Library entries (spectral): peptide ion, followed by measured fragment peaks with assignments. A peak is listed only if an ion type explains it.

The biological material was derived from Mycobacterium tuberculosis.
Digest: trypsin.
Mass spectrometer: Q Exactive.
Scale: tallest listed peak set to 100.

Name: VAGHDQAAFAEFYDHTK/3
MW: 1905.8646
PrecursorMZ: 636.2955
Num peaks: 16
101.072 10 imm. Q
102.055 11 imm. E
110.072 29 imm. H
120.082 100 imm. F
129.102 34 y1-H2O
136.075 22 imm. Y
143.118 12 a2
147.113 16 y1
367.212 14 y3-H2O
385.216 10 y3
663.310 20 y5
679.311 14 b7
750.358 27 b8
810.379 14 y6
939.432 12 y7
1010.455 10 y8
Estimated probability: 0.99